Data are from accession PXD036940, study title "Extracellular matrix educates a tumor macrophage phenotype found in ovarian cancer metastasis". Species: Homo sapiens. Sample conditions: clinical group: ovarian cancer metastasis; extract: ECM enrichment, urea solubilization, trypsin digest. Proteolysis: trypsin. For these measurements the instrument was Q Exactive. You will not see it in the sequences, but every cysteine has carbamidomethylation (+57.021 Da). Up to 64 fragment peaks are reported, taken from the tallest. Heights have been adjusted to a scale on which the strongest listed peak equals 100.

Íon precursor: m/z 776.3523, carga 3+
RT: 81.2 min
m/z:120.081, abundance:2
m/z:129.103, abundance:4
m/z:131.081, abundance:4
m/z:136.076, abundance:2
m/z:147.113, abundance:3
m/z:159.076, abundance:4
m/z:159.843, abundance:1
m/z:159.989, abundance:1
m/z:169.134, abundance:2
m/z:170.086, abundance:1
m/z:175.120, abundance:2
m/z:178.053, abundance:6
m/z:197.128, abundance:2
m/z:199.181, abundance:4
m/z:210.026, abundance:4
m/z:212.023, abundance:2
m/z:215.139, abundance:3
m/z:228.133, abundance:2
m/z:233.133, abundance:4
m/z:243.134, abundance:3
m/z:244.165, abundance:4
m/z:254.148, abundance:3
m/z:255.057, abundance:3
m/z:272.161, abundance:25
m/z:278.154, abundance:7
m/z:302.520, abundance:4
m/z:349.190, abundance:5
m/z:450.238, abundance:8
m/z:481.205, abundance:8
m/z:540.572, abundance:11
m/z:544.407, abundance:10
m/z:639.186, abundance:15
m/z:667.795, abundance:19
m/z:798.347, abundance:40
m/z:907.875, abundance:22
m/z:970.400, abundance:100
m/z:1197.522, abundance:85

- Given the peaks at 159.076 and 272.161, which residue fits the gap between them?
  A difference of 113.085 is observed; it matches leucine or isoleucine (L/I), residue mass 113.084.

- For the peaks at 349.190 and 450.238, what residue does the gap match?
  It works out to 101.048, which fits threonine (T) (residue mass 101.048).

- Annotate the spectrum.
  147.113 y1, 278.154 y2, 349.190 y3, 450.238 y4, 798.347 y7, 970.400 y9, 1197.522 y11, 667.795 y12²⁺, 159.076 b2, 272.161 b3, 129.103 y1-H2O, 254.148 b3-H2O, 131.081 a2, 244.165 a3, 215.139 int LE-CO, 228.133 int NL, 243.134 int LE, 120.081 immonium F

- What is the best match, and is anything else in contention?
  SALLEFACTHNLGN[Deamidated]CSTTAMK - highly likely, 95%

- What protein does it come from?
  Leucyl-cystinyl aminopeptidase (LNPEP, Q9UIQ6), residues 821 to 841.

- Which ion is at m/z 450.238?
  The peak at m/z 450.238 is assigned to y4, which represents the last 4 residues (TAMK), charge 1+.